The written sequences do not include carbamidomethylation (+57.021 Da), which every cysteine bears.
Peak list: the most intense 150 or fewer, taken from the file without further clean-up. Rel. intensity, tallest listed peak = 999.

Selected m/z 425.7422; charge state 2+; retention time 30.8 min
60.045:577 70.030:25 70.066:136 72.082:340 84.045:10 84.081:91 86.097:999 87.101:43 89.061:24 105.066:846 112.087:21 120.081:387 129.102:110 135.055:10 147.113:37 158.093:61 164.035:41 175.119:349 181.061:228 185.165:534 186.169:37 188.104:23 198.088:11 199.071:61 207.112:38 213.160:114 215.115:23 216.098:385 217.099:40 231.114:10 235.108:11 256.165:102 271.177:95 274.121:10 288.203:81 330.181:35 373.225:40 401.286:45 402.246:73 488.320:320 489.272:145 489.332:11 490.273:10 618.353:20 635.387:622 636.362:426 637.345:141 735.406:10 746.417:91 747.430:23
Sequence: SQFSLLR
Assignment confidence: 99%
Modified residues: none
Molecular formula: C38H63N11O11
Mass error: -1.2 ppm
Share of listed intensity explained: 54%
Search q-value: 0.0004
From protein: Uncharacterized protein (LMXM_34_4710, E9B700)
Measured neutral mass: 849.470 Da
Order not fixed by the main ion series: S1-Q2
Identified fragments:
imm(L/I)	86.097
y5	635.387
a1	60.045
imm(F)	120.081
b2	216.098
y1	175.119
y4	488.320
y2-NH3	271.177
y6-NH3	746.417
y2	288.203
y1-NH3	158.093
b2-NH3	199.071
y3	401.286
imm(L/I) M+1	87.101
internal FS-H2O	217.099
y6-H2O^2+	373.225
internal FS-CO	207.112
a2	188.104
imm(R-NH3)	112.087
internal FS	235.108
b2-H2O	198.088
imm(Q-NH3)	84.045

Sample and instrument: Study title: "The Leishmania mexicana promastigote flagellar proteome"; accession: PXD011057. Taxon: Leishmania mexicana MHOM/GT/2001/U1103. The sample: run type: fraction series; time: promastigote stage; material: deflagellated cell bodies; extract: detergent-soluble (1% octylglucoside supernatant); fraction: gel slice 3. The digest was prepared with trypsin. The data come from Q Exactive.